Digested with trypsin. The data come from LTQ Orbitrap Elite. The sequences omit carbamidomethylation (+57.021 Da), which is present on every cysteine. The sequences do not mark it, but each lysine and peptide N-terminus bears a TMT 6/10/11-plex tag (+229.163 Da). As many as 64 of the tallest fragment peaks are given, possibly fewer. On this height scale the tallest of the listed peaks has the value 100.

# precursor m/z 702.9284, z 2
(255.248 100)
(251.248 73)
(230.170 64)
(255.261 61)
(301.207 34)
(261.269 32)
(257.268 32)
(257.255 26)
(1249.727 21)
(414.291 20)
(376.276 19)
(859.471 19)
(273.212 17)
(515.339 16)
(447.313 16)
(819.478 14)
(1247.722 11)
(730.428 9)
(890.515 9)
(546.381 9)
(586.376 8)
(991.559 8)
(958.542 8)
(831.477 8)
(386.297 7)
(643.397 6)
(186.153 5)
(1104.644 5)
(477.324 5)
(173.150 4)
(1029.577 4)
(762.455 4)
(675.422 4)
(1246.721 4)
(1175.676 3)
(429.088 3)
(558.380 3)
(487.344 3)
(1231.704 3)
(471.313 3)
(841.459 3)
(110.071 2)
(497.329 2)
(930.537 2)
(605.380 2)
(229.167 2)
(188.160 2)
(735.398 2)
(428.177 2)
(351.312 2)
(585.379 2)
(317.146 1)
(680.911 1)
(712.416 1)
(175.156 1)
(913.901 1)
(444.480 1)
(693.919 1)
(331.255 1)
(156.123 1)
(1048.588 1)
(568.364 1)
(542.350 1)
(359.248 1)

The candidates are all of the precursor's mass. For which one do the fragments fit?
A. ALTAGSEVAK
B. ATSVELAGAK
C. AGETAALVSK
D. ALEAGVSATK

Option A: ALTAGSEVAK. Totals of matched b and y ions: 18 for A, 6 for B, 4 for C and 7 for D.

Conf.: high
Labelled peaks: 376.276 = y1, 447.313 = y2, 546.381 = y3, 675.422 = y4, 762.455 = y5, 819.478 = y6, 890.515 = y7, 991.559 = y8, 1104.644 = y9, 301.207 = b1, 414.291 = b2, 515.339 = b3, 586.376 = b4, 643.397 = b5, 730.428 = b6, 859.471 = b7, 958.542 = b8, 1029.577 = b9, 359.248 = y1-NH3, 497.329 = b3-H2O, 568.364 = b4-H2O, 712.416 = b6-H2O, 841.459 = b7-H2O, 273.212 = a1, 386.297 = a2, 487.344 = a3, 558.380 = a4, 831.477 = a7, 693.919 = precursor-H2O++, 317.146 = internal-TAGS, 230.170 = whole tag